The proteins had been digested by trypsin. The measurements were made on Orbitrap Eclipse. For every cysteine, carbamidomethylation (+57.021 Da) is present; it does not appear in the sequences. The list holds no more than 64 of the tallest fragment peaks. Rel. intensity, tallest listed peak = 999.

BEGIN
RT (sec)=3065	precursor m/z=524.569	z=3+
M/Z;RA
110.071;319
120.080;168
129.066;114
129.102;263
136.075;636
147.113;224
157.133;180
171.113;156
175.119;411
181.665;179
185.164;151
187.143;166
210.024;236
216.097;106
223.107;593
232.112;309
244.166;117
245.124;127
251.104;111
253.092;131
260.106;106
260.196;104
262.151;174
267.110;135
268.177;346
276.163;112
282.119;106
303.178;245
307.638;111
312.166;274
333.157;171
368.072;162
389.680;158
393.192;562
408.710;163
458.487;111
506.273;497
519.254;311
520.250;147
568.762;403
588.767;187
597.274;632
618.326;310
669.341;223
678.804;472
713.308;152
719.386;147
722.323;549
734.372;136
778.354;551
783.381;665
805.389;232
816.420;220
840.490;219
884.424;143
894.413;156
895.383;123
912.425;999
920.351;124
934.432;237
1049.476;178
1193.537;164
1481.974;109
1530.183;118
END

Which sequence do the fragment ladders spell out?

The neutral mass of the precursor (m/z 524.569, 3+) is 1570.685 Da.

y series, read from the C-terminus, starting from water plus a proton (19.018):
y1 175.119: +156.101 = R
y2 262.151: +87.032 = S
y3 393.192: +131.041 = M
y4 506.273: +113.081 = L/I
y5 669.341: +163.068 = Y
y6 783.381: +114.040 = N
y7 912.425: +129.044 = E
y8 1049.476: +137.051 = H
y10 1193.537: +144.061 = a gap consistent with G + S
Last y ion to whole peptide (MH+): 378.16 = a gap, left open

b series, reading in from the N-terminus, initial value a proton (1.007):
b? 129.066: +128.059 = a gap consistent with Q, or A + G
b? 216.097: +87.031 = S

Given the precursor mass, the b ion at 216.097 and the y ion at 1193.537 break bonds that are 163.07 apart: Y

Result: (128.059 Da)SY(144.061 Da)HENYLMSR, incomplete where a mass is shown. L stands for leucine or isoleucine, which have the same mass.

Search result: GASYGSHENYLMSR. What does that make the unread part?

GA weighs 128.059, for the gap of 128.059.
GS weighs 144.053, for the gap of 144.061.
Peptide mass: 1570.683 Da (calculated).

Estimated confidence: confident
Fragment ions: Imm-H = 110.071, b2 = 129.066, Imm-Y = 136.075, y1 = 175.119, b3 = 216.097, internal SY-CO = 223.107, y2-NH3 = 245.124, internal SY = 251.104, y2 = 262.151, internal HE = 267.110, internal GSH = 282.119, y3 = 393.192, y4 = 506.273, y9++ = 568.762, y10++ = 597.274, y5 = 669.341, y11++ = 678.804, y12-H2O++ = 713.308, y12++ = 722.323, y6 = 783.381, y7-H2O = 894.413, y7 = 912.425, y8 = 1049.476, y10 = 1193.537